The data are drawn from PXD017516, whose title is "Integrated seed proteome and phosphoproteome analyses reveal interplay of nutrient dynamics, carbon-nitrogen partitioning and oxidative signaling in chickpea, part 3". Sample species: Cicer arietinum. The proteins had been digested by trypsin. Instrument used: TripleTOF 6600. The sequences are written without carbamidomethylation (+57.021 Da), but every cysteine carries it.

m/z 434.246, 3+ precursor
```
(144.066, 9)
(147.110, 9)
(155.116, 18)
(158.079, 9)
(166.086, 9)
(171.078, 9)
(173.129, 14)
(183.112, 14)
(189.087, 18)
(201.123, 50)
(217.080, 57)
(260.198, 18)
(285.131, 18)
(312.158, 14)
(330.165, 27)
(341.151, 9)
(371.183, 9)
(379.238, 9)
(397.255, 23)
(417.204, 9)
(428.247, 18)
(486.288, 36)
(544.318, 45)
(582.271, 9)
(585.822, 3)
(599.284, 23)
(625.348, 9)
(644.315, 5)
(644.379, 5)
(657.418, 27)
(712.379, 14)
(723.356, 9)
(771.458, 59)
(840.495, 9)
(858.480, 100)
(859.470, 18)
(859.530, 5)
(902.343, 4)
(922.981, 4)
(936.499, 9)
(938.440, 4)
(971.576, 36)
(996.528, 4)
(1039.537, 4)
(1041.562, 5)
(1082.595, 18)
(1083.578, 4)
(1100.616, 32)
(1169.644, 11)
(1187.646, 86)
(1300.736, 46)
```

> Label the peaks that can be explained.
147.11 y1
260.20 y2
397.26 y3
544.32 y4
657.42 y5
771.46 y6
858.48 y7
971.58 y8
486.29 y8 2+
1100.62 y9
1187.65 y10
201.12 b2
330.17 b3
644.32 b6
1082.60 y9-H2O
1083.58 y9-NH3
1169.64 y10-H2O
585.82 y10-NH3 2+
183.11 b2-H2O
312.16 b3-H2O
173.13 a2
428.25 prec-H2O 3+
189.09 int SE-CO
217.08 int SE

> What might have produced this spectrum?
{"LSEISNLFHLK": "near certain, 99%"}